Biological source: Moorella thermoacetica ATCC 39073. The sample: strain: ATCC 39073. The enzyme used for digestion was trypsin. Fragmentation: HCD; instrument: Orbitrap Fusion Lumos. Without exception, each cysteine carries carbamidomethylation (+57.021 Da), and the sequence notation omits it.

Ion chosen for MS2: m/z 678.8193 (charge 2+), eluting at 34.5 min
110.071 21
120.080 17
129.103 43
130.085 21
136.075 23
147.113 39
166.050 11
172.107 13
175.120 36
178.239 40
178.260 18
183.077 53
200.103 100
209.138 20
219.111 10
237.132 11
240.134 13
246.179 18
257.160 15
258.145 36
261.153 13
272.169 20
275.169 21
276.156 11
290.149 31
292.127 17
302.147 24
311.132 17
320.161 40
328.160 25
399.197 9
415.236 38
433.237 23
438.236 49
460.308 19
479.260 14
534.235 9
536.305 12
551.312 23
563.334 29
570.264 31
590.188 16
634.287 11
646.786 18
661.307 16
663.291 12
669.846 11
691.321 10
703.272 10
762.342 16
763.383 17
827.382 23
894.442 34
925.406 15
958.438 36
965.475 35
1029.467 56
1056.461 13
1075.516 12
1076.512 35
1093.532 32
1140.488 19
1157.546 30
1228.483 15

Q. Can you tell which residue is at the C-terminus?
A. K = lysine.

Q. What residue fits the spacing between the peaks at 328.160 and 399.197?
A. Subtraction gives 71.037, which matches the residue mass of alanine (A) (71.037).

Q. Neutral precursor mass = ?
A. 1355.624 Da, obtained as 2 × (m/z − 1.00728).

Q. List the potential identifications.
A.
  AQQAMM[+15.9949]ELYQK [0.95]

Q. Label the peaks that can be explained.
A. 147.113 y1, 275.169 y2, 438.236 y3, 551.312 y4, 827.382 y6, 958.438 y7, 1029.467 y8, 1157.546 y9, 200.103 b2, 328.160 b3, 399.197 b4, 129.103 y1-H2O, 130.085 y1-NH3, 257.160 y2-H2O, 258.145 y2-NH3, 894.442 y7-CH4SO, 965.475 y8-CH4SO, 1093.532 y9-CH4SO, 1140.488 y9-NH3, 570.264 y9-H2O++, 634.287 y10-H2O++, 183.077 b2-NH3, 311.132 b3-NH3, 172.107 a2, 292.127 int. YQ, 136.075 imm(Y)

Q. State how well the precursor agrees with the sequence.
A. Calc. m/z 678.8180, error +2.0 ppm.

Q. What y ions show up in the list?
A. y1, y2, y3, y4, y6, y7, y8 and y9.

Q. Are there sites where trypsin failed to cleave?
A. No missed cleavages.

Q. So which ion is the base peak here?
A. Peak at m/z 200.103, assigned b2: the first 2 residues (AQ), charge 1+.